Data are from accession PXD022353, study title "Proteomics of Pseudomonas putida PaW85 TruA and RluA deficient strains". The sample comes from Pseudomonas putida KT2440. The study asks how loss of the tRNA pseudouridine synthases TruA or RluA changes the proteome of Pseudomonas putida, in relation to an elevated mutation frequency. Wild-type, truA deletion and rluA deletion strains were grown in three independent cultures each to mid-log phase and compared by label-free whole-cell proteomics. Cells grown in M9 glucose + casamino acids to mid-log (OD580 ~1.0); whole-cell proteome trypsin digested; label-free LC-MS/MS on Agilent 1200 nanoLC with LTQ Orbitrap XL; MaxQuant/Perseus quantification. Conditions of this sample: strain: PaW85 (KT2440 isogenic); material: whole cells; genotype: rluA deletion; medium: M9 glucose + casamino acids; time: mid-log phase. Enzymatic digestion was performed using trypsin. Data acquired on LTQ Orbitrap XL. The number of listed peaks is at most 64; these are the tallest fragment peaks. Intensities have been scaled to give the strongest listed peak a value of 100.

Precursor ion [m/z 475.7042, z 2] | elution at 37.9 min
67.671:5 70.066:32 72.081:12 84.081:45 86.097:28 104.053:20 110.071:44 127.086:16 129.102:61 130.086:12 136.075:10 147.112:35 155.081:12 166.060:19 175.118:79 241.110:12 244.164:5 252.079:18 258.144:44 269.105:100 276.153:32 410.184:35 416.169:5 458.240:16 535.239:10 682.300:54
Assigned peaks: 84.08 is K-NH3 immonium, 104.05 is M immonium, 110.07 is H immonium, 129.10 is y(1)-H2O, 130.09 is y(1)-NH3, 147.11 is y(1), 241.11 is a(2), 258.14 is y(2)-H2O, 269.11 is b(2), 276.15 is y(2), 410.18 is y(7)^2, 416.17 is b(3), 535.24 is y(5), 682.30 is y(6)
Matches:
1) MHFSGDEK 99%
Modified residues: none | Theoretical neutral mass: 949.3964 Da | Precursor error: -2.6 ppm | Intensity explained: 67% | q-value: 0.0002 | Species: Pseudomonas putida | Neutral mass: 949.394 Da